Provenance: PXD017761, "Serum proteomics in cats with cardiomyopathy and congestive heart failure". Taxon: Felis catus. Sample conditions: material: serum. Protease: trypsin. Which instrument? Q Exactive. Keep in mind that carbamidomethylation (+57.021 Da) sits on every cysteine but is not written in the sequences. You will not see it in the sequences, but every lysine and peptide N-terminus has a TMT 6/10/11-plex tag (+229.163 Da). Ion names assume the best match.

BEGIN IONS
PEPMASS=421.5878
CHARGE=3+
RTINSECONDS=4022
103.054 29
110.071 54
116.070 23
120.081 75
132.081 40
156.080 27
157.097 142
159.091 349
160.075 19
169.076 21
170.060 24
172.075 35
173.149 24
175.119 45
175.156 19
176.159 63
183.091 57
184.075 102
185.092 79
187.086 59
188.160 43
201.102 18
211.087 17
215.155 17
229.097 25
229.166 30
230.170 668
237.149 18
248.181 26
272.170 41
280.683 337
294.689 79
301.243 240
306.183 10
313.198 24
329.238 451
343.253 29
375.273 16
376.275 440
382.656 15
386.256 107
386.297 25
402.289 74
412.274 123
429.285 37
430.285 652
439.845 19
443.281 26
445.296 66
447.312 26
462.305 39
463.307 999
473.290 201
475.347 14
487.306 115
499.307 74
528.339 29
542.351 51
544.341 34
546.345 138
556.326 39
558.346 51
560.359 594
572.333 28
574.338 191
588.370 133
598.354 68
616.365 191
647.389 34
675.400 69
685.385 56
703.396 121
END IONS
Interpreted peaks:
  376.28 y1+ +K
  463.31 y2+ +S
  560.36 y3+ +P
  280.68 y3++
  647.39 y4+ +S
  329.24 b1+ +V
  430.29 b2+ +T
  616.37 b3+ +W
  703.40 b4+ +S
  445.30 y2-H2O+
  542.35 y3-H2O+
  272.17 y3-NH3++
  412.27 b2-H2O+
  598.35 b3-H2O+
  685.39 b4-H2O+
  301.24 a1+
  402.29 a2+
  588.37 a3+
  675.40 a4+
  157.10 int(SP-CO)
  185.09 int(SP)
  159.09 immonium W
  230.17 intact tag
What it could be:
- VTWSPSK 99%
Modified residues: only the fixed ones; Calculated monoisotopic mass: 1261.7436 Da; Error: -1.6 ppm; Share of listed intensity explained: 72%; Bonds covered: 6 of 6; Precursor neutral mass: 1261.742 Da